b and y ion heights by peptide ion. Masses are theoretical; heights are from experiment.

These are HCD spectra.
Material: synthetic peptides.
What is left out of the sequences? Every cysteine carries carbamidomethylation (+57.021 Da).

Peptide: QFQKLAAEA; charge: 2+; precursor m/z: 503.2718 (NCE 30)
```
• 219.098, 1000 (y2)
• 276.134, 714 (b2)
• 290.135, 571 (y3)
• 361.172, 214 (y4)
• 404.193, 500 (b3)
• 458.748, 500 (b8 2+)
• 532.288, 143 (b4)
• 602.351, 1000 (y6)
• 645.372, 214 (b5)
• 716.409, 428 (b6)
• 730.409, 714 (y7)
• 787.446, 357 (b7)
• 877.478, 428 (y8)
```

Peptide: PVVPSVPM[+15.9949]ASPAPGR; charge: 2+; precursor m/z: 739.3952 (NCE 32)
```
• 175.119, 60 (y1)
• 197.128, 1000 (b2)
• 296.197, 340 (b3)
• 329.193, 20 (y3)
• 393.250, 50 (b4)
• 400.230, 10 (y4)
• 450.224, 190 (y9 2+)
• 480.282, 50 (b5)
• 497.283, 70 (y5)
• 579.350, 20 (b6)
• 584.315, 40 (y6)
• 591.800, 110 (y12 2+)
• 641.335, 20 (y13 2+)
• 655.352, 60 (y7)
• 899.440, 410 (y9)
• 1085.541, 20 (y11)
• 1182.594, 430 (y12)
• 1281.662, 40 (y13)
```

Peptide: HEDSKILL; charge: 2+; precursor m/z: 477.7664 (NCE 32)
```
• 132.102, 155 (y1)
• 245.186, 516 (y2)
• 267.109, 587 (b2)
• 299.135, 93 (b5 2+)
• 355.677, 505 (b6 2+)
• 358.270, 10 (y3)
• 382.136, 320 (b3)
• 412.219, 505 (b7 2+)
• 469.168, 247 (b4)
• 486.365, 10 (y4)
• 573.397, 31 (y5)
• 597.263, 1000 (b5)
• 688.424, 41 (y6)
• 710.347, 423 (b6)
• 817.467, 41 (y7)
• 823.431, 72 (b7)
```

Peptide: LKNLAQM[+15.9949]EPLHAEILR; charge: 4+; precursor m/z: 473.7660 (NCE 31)
```
• 175.119, 190 (y1)
• 201.147, 10 (y3 2+)
• 242.186, 180 (b2)
• 270.679, 20 (b5 2+)
• 288.203, 80 (y2)
• 316.859, 30 (y8 3+)
• 334.708, 30 (b6 2+)
• 356.229, 140 (b3)
• 369.716, 660 (y6 2+)
• 401.287, 180 (y3)
• 426.259, 100 (y7 2+)
• 469.313, 150 (b4)
• 474.785, 1000 (y8 2+)
• 539.306, 160 (y9 2+)
• 540.350, 110 (b5)
• 593.658, 140 (y15 3+)
• 601.367, 750 (y5)
• 612.824, 350 (y10 2+)
• 676.853, 30 (y11 2+)
• 712.372, 130 (y12 2+)
• 738.426, 500 (y6)
• 768.914, 20 (y13 2+)
• 851.510, 110 (y7)
• 948.562, 360 (y8)
• 1077.605, 100 (y9)
```

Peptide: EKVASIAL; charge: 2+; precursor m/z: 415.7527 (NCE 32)
```
• 132.102, 1000 (y1)
• 203.139, 440 (y2)
• 258.145, 190 (b2)
• 357.213, 80 (b3)
• 428.250, 110 (b4)
• 515.282, 90 (b5)
• 628.366, 130 (b6)
• 699.404, 70 (b7)
```

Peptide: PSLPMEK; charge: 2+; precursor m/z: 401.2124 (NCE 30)
```
• 147.113, 260 (y1)
• 185.092, 230 (b2)
• 252.628, 10 (y4 2+)
• 276.155, 190 (y2)
• 298.176, 100 (b3)
• 395.229, 60 (b4)
• 407.196, 110 (y3)
• 504.249, 1000 (y4)
• 526.269, 40 (b5)
• 617.333, 200 (y5)
• 704.365, 460 (y6)
```

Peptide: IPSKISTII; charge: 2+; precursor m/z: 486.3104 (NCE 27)
```
• 132.102, 220 (y1)
• 211.144, 60 (b2)
• 245.186, 60 (y2)
• 364.221, 120 (b7 2+)
• 420.763, 70 (b8 2+)
• 426.271, 40 (b4)
• 429.768, 1000 (y8 2+)
• 539.355, 30 (b5)
• 626.387, 20 (b6)
• 674.445, 20 (y6)
• 727.435, 320 (b7)
• 761.477, 160 (y7)
• 840.519, 190 (b8)
• 858.529, 330 (y8)
```

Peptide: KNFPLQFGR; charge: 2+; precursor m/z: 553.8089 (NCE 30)
```
• 175.119, 30 (y1)
• 232.140, 30 (y2)
• 243.145, 70 (b2)
• 359.206, 60 (y6 2+)
• 379.209, 50 (y3)
• 390.214, 150 (b3)
• 432.740, 60 (y7 2+)
• 507.267, 60 (y4)
• 620.352, 80 (y5)
• 717.404, 1000 (y6)
• 728.409, 10 (b6)
• 864.473, 500 (y7)
• 978.516, 570 (y8)
```